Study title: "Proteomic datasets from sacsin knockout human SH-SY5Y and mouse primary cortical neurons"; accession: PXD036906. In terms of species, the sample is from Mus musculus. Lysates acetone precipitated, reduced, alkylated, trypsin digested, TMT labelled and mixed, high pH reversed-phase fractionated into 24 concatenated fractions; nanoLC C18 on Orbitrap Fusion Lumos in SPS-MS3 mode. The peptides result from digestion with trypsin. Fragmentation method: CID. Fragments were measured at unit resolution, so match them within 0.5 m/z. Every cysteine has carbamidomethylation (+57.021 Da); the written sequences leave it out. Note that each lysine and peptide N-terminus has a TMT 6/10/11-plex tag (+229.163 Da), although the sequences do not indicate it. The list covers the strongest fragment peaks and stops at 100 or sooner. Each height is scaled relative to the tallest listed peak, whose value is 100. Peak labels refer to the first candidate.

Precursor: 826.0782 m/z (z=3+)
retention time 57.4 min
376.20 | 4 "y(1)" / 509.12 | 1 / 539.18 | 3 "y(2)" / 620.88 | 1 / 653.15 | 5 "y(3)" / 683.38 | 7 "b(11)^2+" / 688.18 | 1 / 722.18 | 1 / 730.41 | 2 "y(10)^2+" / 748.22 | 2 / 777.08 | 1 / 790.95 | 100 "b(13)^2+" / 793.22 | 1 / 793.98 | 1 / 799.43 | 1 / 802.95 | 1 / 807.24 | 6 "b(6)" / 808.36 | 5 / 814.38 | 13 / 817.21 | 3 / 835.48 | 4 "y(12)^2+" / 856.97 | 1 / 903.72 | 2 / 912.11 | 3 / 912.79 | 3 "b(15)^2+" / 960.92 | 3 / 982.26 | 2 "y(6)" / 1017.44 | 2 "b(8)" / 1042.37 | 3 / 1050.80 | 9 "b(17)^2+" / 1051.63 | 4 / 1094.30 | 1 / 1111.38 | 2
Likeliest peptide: STACGTPLSNFESNQNYK, 90%
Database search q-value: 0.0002; Protein: Isoleucine--tRNA ligase, cytoplasmic (Iars1, Q8BU30); Residues: 182-199; Species: Mus musculus; Measured neutral mass: 2475.213 Da; Peptide ends: one end was not made by the enzyme; Stretches of unproven order: S1-T6, P7-L8, S9-F11, N14-Q15